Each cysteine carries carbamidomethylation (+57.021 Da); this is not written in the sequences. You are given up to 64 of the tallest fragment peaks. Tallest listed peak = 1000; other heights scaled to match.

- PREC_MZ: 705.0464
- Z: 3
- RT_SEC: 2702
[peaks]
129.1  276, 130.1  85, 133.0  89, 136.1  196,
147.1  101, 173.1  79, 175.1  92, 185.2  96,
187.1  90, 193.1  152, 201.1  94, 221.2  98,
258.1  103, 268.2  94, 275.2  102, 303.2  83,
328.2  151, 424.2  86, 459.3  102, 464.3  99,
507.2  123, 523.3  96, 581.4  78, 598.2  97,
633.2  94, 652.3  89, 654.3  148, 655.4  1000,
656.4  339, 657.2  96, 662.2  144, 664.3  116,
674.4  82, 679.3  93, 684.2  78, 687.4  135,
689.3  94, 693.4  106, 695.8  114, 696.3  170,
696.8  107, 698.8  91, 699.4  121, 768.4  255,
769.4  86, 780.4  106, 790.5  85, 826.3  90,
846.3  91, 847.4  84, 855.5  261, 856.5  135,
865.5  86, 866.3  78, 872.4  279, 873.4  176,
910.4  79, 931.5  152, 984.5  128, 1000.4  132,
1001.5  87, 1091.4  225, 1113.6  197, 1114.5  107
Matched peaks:
655.4 → y7
656.4 → y7 M+1
872.4 → b8
855.5 → y9
768.4 → y8
1113.6 → y11
136.1 → imm(Y)
873.4 → b8 M+1
193.1 → a2
328.2 → y7(2+)
662.2 → b6
856.5 → y9 M+1
1000.4 → b9
984.5 → y10
664.3 → b12-H2O(2+)
1114.5 → y11 M+1
459.3 → y5
275.2 → y3
147.1 → y1
187.1 → y2-NH3
1001.5 → b9 M+1
769.4 → y8 M+1
First choice: GYEKPSPIQEESLPVALAGK
Certainty: very high, 99%
Calculated mass: 2112.1103 Da
Error: +3.3 ppm
Matched intensity: 49%

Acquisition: Proteins were proteolysed with trypsin. Setup: Orbitrap Fusion, HCD. MS2 resolution: low (0.5 m/z tolerance).